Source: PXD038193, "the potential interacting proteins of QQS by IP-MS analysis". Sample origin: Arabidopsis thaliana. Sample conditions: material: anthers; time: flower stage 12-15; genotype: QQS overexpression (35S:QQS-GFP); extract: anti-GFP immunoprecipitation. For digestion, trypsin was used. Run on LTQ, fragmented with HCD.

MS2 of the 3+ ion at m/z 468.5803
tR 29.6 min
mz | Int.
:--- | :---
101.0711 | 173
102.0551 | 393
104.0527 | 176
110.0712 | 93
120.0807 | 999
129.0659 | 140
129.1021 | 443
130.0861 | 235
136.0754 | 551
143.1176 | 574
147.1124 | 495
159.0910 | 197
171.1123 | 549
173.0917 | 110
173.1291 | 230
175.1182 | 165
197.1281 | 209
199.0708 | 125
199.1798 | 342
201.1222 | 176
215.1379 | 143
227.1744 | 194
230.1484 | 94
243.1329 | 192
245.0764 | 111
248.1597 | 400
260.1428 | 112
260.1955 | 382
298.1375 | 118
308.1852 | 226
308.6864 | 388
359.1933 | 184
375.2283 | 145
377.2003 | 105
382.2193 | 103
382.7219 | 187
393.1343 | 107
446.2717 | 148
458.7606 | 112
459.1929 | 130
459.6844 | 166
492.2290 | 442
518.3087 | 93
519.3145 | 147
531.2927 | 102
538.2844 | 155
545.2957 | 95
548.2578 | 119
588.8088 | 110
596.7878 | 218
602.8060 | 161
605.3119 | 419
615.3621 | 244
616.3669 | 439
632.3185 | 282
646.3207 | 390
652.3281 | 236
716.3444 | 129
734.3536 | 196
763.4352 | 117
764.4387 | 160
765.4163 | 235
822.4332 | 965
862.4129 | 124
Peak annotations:
| m/z | ion |
|---|---|
| 147.11 | y1+ |
| 248.16 | y2+ |
| 377.20 | y3+ |
| 492.23 | y4+ |
| 605.31 | y5+ |
| 734.35 | y6+ |
| 862.41 | y8+ |
| 227.17 | b2+ |
| 129.10 | y1-H2O+ |
| 130.09 | y1-NH3+ |
| 230.15 | y2-H2O+ |
| 359.19 | y3-H2O+ |
| 716.34 | y6-H2O+ |
| 199.18 | a2+ |
| 102.06 | Imm-E |
Proposed sequence: ILESVGAEIDETK
ID confidence: secure
Also possible: none close
PTMs: none; Molecular formula: C60H102N14O24; Mass error: -0.0 ppm; Cleavages seen: 8 of 12; Neutral mass: 1402.719 Da